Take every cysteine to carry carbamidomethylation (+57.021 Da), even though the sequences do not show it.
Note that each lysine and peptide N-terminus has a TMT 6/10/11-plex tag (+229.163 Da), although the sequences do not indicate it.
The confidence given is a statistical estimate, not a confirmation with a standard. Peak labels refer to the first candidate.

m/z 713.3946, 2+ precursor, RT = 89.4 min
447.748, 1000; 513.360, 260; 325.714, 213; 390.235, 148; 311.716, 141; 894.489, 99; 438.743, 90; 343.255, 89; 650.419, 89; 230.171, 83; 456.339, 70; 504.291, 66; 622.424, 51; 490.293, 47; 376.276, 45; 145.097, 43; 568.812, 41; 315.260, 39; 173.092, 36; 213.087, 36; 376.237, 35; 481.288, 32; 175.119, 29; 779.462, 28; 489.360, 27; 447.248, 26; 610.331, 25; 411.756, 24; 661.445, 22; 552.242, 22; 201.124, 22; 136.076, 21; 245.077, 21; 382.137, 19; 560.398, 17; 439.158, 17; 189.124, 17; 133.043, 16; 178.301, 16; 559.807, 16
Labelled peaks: y2 +AV 189.124 | b1 +I 343.255 | b2 +I 456.339 | b3 +G 513.360 | b4 +H 650.419 | b5 +E 779.462 | b5^2 390.235 | b6 +D 894.489 | b6^2 447.748 | b7^2 +L 504.291 | b8^2 +E 568.812 | b6-18^2 438.743 | b8-18^2 559.807 | b9-18^2 610.331 | a1 315.260 | a4 622.424 | int. TA-28 145.097 | int. TA 173.092 | int. ED 245.077 | int. HED 382.137 | int. GHED 439.158 | cleaved tag 230.171
Candidate: IIGHEDLETAV (confidence 0.99)
PTMs: only the fixed ones | Chemical formula: C60[13C]4H105N14[15N]O21 | Precursor error: +2.3 ppm | Matched intensity: 75% | Source protein: Diacylglycerol kinase iota (Dgki, D3YWQ0) | Location: 1040-1050 | Residues whose order the peaks leave open: A10-V11

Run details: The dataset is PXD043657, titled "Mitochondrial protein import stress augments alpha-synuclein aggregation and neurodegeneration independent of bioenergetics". The sample under study is from Mus musculus. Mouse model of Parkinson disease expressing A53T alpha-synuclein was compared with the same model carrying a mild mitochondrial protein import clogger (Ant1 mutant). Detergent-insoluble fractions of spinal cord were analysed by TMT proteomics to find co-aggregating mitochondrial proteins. Protease for the digest: trypsin. Tandem mass spectra were obtained on Orbitrap Fusion Lumos.